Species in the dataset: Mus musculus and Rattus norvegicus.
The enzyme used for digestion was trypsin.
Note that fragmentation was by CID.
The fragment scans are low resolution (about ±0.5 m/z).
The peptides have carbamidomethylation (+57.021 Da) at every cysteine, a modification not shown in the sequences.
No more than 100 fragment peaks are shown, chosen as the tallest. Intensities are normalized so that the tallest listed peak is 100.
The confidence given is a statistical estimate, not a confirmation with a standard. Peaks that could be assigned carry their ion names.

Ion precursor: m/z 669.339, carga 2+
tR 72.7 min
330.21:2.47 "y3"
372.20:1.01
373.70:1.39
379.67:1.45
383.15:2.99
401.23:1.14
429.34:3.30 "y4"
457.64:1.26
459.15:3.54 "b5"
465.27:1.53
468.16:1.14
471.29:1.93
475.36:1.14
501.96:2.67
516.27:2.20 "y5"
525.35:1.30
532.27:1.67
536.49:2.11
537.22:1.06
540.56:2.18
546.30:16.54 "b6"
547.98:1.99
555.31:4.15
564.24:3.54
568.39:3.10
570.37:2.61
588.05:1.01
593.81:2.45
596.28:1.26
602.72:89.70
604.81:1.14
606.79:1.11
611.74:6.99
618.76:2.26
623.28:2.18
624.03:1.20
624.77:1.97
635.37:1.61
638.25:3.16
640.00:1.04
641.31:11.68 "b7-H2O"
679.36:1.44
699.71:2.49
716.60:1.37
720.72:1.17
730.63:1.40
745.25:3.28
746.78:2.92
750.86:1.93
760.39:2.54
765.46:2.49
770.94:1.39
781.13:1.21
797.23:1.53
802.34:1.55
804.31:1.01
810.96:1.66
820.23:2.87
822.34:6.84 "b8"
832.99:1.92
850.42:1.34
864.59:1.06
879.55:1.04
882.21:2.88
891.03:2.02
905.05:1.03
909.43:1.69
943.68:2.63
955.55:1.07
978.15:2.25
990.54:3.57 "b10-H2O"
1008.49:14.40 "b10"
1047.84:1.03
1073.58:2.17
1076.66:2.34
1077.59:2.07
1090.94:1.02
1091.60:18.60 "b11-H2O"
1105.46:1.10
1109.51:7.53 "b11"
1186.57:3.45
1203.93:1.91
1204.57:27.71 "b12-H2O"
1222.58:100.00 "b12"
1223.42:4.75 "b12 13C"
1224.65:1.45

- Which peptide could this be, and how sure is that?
  AGGWSSIYSVTIP, almost certain, 99%